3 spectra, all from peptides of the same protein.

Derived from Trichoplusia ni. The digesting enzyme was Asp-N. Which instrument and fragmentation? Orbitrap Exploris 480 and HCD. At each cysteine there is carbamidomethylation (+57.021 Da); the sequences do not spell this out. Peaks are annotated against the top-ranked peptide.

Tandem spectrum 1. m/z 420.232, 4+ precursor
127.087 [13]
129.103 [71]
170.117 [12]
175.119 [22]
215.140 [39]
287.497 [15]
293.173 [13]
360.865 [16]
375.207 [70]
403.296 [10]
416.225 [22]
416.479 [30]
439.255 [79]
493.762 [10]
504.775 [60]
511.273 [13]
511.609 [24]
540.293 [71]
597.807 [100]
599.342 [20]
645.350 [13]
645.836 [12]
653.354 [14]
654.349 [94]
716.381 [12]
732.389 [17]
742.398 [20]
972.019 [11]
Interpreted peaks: 175.119 (y1), 375.207 (y6^2), 439.255 (y7^2), 293.173 (y7^3), 504.775 (y8^2), 540.293 (y9^2), 597.807 (y10^2), 654.349 (y11^2), 599.342 (b5), 645.350 (y11-H2O^2), 645.836 (y11-NH3^2), 653.354 (b6-NH3)
Suggested sequence: KEILDAMKAEFARR
Confidence: 0.99
Runners-up: -

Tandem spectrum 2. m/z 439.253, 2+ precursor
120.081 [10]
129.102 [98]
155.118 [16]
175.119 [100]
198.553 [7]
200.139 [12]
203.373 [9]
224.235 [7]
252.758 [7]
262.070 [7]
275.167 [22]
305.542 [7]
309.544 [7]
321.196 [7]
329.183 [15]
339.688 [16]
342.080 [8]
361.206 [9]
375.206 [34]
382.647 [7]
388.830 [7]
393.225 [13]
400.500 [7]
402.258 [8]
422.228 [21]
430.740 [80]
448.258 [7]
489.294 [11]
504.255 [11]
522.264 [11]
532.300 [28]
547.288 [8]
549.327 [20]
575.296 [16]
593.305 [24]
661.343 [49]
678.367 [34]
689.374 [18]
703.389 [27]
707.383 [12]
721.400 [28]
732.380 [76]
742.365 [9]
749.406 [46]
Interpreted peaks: 175.119 (y1), 402.258 (y3), 549.327 (y4), 275.167 (y4^2), 678.367 (y5), 339.688 (y5^2), 749.406 (y6), 375.206 (y6^2), 200.139 (b2), 329.183 (b3), 547.288 (b5), 703.389 (b6), 532.300 (y4-NH3), 661.343 (y5-NH3), 732.380 (y6-NH3), 430.740 (parent-NH3^2), 504.255 (EFAR internal), 120.081 (immonium F)
Suggested sequence: KAEFARR
Confidence: 0.99
Runners-up: -

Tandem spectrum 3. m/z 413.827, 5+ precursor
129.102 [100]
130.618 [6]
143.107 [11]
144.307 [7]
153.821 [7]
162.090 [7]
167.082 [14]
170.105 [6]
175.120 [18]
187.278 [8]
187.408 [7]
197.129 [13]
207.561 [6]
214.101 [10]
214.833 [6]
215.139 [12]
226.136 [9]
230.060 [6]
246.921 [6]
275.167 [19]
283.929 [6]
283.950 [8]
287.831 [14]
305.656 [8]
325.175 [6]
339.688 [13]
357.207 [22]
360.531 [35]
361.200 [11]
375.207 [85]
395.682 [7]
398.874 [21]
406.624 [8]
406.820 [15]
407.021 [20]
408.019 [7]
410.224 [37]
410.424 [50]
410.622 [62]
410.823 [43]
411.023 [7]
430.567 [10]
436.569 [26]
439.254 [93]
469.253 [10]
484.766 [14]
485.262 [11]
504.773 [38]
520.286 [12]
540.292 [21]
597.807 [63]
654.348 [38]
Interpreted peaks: 175.120 (y1), 275.167 (y4^2), 339.688 (y5^2), 375.207 (y6^2), 439.254 (y7^2), 504.773 (y8^2), 540.292 (y9^2), 360.531 (y9^3), 597.807 (y10^2), 398.874 (y10^3), 654.348 (y11^2), 436.569 (y11^3), 484.766 (b8-H2O^2), 485.262 (b8-NH3^2), 520.286 (b9-H2O^2), 410.224 (parent-H2O^5), 410.424 (parent-NH3^5), 410.622 (parent-NH3^5 M+1), 410.823 (parent-NH3^5 M+2), 411.023 (parent-NH3^5 M+3)
Suggested sequence: QMKKEILDAMKAEFARR
Confidence: 0.99
Runners-up: -

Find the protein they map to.
Protein enabled (LOC113505047, A0A7E5WRE6).

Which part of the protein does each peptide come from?
QMKKEILDAMKAEFARR (531-547), KEILDAMKAEFARR (534-547), KAEFARR (541-547).

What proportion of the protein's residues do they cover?
17 of its 547 residues (3%).